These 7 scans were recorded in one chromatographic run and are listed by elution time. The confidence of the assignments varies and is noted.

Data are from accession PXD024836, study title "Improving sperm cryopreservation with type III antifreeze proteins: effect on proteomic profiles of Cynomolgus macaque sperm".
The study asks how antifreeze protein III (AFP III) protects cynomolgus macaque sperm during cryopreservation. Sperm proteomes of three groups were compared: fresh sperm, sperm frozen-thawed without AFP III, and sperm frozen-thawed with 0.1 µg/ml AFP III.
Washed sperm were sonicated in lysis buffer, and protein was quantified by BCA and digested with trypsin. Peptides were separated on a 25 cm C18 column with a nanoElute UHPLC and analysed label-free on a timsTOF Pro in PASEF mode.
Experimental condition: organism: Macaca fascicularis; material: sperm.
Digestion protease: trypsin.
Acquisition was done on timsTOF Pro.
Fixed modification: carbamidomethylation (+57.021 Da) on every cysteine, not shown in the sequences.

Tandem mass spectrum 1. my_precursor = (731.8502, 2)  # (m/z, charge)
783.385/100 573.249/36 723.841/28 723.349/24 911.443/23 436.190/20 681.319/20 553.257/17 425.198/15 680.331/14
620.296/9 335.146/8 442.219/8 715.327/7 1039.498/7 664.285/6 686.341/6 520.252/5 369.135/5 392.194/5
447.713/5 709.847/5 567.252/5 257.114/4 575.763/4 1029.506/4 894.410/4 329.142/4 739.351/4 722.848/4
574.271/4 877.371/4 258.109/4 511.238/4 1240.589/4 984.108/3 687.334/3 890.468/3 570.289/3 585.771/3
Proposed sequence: QLAE(-18.01)QQPIHTCR - very likely, 85%
Peak identities:
335.146	y2
436.190	y3
573.249	y4
686.341	y5
783.385	y6
392.194	y6 2+
911.443	y7
1039.498	y8
520.252	y8 2+
575.763	y9 2+
680.331	b6
890.468	b8
894.410	y7-NH3
447.713	y7-NH3 2+
567.252	y9-NH3 2+
722.848	precursor-H2O 2+
723.349	precursor-NH3 2+

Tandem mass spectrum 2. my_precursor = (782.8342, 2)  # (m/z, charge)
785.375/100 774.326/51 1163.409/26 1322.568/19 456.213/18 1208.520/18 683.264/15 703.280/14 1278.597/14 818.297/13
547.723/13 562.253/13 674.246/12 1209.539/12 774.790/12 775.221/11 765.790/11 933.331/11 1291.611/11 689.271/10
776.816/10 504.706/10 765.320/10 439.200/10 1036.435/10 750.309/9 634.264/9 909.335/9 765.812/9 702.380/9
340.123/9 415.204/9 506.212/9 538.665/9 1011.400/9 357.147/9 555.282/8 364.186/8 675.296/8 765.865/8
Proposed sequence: RQEDCGYTVVNSH - near certain, 99%
Peak identities:
357.147	y3
456.213	y4
555.282	y5
1036.435	y9
689.271	b5
909.335	b7
1208.520	b10
1322.568	b11
340.123	y3-NH3
774.326	precursor-NH3 2+

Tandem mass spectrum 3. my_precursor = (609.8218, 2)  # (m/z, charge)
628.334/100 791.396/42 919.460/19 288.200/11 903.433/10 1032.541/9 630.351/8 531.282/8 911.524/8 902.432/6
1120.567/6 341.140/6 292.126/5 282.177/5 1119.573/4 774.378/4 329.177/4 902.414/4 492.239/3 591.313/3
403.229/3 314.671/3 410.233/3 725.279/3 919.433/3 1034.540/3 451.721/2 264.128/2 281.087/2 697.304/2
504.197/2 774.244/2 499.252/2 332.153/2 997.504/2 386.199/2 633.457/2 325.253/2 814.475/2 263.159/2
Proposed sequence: VSLQYPQDLR - near certain, 99%
Peak identities:
288.200	y2
403.229	y3
531.282	y4
628.334	y5
314.671	y5 2+
791.396	y6
919.460	y7
1032.541	y8
1119.573	y9
591.313	b5
386.199	y3-NH3
774.378	y6-NH3
902.432	y7-NH3
451.721	y7-NH3 2+
282.177	b3-H2O
410.233	b4-H2O
292.126	internal QY
329.177	internal SLQ
492.239	internal SLQY

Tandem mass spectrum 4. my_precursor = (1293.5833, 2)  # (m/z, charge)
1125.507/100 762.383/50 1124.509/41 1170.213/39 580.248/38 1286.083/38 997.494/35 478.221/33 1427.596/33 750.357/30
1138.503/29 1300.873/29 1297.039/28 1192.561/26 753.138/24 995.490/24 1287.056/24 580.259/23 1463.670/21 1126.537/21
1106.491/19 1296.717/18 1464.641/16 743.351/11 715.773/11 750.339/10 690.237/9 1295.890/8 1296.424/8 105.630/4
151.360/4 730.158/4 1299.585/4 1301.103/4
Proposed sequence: TTQFPSVYAEPGAEQTEAVGDSSSK - toss-up, 60%
Peak identities:
580.259	y6
750.357	y8
1192.561	y23 2+
478.221	b4
995.490	b9
1124.509	b10

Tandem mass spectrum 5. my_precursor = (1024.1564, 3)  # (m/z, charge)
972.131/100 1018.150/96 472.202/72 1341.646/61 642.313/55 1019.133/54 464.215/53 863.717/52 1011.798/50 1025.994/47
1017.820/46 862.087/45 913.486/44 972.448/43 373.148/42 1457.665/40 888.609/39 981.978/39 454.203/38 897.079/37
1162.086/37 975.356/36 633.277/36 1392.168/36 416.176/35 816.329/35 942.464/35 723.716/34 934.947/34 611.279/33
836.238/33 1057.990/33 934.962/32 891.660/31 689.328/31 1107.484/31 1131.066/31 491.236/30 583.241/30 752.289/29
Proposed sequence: GVMTTGSDTGLSVIQAHDVQN(+0.98)PLHFGEMK - long shot, 30%; alternatively GVMTTGSDTGLSVIQAHDVQ(+0.98)NPLHFGEMK - long shot, 20%; alternatively GVMTTGSDTGLSVIQ(+0.98)AHDVQNPLHFGEMK - long shot, 15%; alternatively GVMTTGSDTGLSVIQAHDVQNPLHFGEMK picked at isotope +1 - long shot, 10%
Peak identities, taking the likeliest candidate:
464.215	y4
611.279	y5
1025.994	y18 2+
1341.646	y25 2+
1392.168	y26 2+
1457.665	y27 2+
1107.484	b12
1162.086	b23 2+
642.313	y11-NH3 2+
1018.150	precursor-H2O 3+

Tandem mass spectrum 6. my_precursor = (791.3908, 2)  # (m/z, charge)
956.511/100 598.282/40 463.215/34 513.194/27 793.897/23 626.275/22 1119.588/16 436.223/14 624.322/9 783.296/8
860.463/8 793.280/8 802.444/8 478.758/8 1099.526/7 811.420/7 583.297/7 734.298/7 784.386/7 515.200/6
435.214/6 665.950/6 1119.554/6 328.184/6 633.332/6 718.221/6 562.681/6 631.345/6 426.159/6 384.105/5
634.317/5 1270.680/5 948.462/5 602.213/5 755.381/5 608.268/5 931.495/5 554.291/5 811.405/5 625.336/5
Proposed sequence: ISDFYPGAVEVAWK - toss-up, 60%
Peak identities:
802.444	y7
956.511	y9
478.758	y9 2+
1119.588	y10
463.215	b4
626.275	b5
608.268	b5-H2O
598.282	a5
328.184	internal VEV
426.159	internal DFY
513.194	internal SDFY

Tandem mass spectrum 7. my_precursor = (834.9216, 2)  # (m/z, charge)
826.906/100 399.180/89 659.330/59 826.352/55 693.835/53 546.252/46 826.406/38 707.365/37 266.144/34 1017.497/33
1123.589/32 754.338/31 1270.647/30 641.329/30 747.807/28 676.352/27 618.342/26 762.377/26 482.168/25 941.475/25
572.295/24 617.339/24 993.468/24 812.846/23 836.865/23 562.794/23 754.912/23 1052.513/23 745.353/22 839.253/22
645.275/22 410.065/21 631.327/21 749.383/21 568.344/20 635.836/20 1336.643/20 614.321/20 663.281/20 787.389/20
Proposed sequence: SPVDFLQHQGWGGIK - likely, 65%
Peak identities:
617.339	y6
1123.589	y10
1270.647	y11
635.836	y11 2+
399.180	b4
546.252	b5
659.330	b6
787.389	b7
1052.513	b9
993.468	y9-NH3
266.144	b3-H2O
641.329	b6-H2O
826.406	precursor-NH3 2+